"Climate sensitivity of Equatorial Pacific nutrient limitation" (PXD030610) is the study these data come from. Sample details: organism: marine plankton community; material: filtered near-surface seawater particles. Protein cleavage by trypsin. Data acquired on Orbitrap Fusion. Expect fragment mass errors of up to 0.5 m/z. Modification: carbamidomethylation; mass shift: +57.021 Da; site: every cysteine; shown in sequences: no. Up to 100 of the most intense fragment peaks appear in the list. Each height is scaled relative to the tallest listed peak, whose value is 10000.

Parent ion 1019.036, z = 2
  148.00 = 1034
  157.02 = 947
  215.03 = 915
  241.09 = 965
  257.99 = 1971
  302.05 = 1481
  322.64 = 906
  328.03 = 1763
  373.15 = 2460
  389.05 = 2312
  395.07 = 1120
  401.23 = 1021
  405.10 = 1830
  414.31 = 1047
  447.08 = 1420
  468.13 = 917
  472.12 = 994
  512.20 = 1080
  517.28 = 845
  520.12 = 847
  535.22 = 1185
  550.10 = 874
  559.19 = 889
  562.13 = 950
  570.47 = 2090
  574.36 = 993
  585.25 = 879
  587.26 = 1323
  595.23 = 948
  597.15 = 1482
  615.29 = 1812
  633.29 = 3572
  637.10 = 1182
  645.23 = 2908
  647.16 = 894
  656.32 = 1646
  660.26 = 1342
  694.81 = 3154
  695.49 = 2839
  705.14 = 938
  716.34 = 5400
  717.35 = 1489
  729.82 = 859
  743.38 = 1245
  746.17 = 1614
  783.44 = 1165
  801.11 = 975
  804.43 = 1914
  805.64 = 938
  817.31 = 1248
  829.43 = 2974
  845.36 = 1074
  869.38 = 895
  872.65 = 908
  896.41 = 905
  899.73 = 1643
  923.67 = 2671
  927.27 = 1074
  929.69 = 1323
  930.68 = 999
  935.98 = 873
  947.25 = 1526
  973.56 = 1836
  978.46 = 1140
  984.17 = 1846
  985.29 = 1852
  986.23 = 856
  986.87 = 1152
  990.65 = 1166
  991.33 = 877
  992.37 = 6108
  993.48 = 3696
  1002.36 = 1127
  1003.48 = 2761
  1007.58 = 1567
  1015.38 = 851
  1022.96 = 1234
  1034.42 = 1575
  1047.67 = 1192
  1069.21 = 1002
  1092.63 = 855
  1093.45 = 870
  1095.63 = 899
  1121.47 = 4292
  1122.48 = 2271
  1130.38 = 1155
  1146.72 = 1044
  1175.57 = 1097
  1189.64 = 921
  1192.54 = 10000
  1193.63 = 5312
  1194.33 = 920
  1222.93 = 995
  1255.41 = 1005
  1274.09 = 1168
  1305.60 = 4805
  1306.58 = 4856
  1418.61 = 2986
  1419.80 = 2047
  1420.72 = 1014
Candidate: VDADAFLLAEYIAQQLEK, 99%
Modifications: none | Share of listed intensity explained: 43% | Bond coverage: 13 of 17 | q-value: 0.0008 | Neutral mass: 2036.057 Da
Assignments: 215.03 = b2, 257.99 = a3 or y2-H2O, 373.15 = a4, 389.05 = y3, 401.23 = b4, 472.12 = b5, 517.28 = y4, 645.23 = y5, 716.34 = y6, 717.35 = y6 iso1, 783.44 = y13^2+, 817.31 = a8, 829.43 = y7, 845.36 = b8, 992.37 = y8, 993.48 = y8 iso1, 1121.47 = y9, 1122.48 = y9 iso1, 1192.54 = y10, 1193.63 = y10 iso1, 1305.60 = y11, 1306.58 = y11 iso1, 1418.61 = y12, 1419.80 = y12 iso1